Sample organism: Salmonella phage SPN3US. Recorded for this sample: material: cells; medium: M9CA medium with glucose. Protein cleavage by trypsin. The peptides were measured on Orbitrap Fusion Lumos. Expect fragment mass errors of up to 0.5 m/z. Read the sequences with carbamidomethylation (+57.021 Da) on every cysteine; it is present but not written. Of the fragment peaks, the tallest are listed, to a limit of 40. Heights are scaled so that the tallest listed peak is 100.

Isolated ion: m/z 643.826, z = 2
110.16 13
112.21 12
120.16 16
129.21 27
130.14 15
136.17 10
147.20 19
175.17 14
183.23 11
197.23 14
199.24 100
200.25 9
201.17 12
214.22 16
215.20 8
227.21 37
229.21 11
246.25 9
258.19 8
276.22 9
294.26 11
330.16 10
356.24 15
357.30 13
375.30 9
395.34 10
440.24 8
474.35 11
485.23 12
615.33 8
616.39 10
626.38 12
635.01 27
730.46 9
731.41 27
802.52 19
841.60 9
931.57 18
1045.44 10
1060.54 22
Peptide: [Delta:H(2)C(2)]-SLEEAGAEVEVK
Confidence: 85%
Other possibilities: another sequence or form 15%
PTMs: an acetaldehyde adduct on the N-terminus
Calculated monoisotopic mass: 1285.6402 Da
Matched intensity: 57%
Backbone bonds with an ion: 8 of 11
Measured neutral mass: 1285.637 Da
Fragment assignments:
* 129.21 = y1-H2O
* 147.20 = y1
* 199.24 = a2
* 227.21 = b2
* 229.21 = y2-NH3
* 246.25 = y2
* 356.24 = b3
* 375.30 = y3
* 474.35 = y4
* 485.23 = b4
* 635.01 = p-H2O²⁺
* 731.41 = y7
* 802.52 = y8
* 931.57 = y9
* 1060.54 = y10